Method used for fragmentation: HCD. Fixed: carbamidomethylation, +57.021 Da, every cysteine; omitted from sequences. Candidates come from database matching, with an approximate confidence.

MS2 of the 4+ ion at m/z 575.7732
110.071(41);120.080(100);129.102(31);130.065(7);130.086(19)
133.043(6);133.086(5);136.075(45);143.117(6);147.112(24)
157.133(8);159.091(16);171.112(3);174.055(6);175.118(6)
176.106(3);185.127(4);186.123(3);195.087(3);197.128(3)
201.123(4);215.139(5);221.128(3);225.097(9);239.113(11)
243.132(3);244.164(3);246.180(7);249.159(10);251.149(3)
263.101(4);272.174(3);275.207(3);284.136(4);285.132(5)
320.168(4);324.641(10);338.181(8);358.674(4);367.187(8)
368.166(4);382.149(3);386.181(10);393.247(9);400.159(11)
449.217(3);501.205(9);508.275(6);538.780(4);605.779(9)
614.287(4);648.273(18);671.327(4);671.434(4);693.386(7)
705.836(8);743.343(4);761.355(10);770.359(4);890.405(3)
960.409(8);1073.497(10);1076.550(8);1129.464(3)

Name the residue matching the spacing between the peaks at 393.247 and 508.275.
The two peaks differ by 115.028; this matches aspartate (D), residue mass 115.027.

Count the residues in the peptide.
It has 18 residues.

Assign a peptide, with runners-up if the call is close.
{"FTHFDLELSHLCEYDFVK": 0.99}

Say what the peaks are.
110.071 -> Imm-H | 120.080 -> Imm-F | 129.102 -> y1-H2O | 130.086 -> y1-NH3 | 133.043 -> Imm-C(cam) | 136.075 -> Imm-Y | 147.112 -> y1 | 197.128 -> y3^2 | 201.123 -> int. LS | 215.139 -> int. LE-CO | 221.128 -> a2 | 225.097 -> int. SH | 239.113 -> int. TH | 243.132 -> int. LE | 246.180 -> y2 | 251.149 -> int. HL | 263.101 -> int. FD | 285.132 -> int. HF | 320.168 -> int. LSH-H2O | 324.641 -> b5^2 | 338.181 -> int. LSH | 368.166 -> b3-H2O | 386.181 -> b3 | 393.247 -> y3 | 400.159 -> int. HFD | 501.205 -> int. THFD | 508.275 -> y4 | 605.779 -> y9^2 | 614.287 -> b10^2 | 648.273 -> b5 | 705.836 -> y11^2 | 743.343 -> b6-H2O | 761.355 -> b6 | 770.359 -> y12^2 | 890.405 -> b7 | 960.409 -> y7 | 1073.497 -> y8

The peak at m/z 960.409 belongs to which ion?
The ion observed at m/z 960.409 is y7. It represents the last 7 residues (CEYDFVK), charge 1+.

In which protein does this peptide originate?
Mannan-binding lectin serine protease 2 (MASP2, O00187), residues 61 to 78.

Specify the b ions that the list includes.
b3, b5, b6, b7 and b10.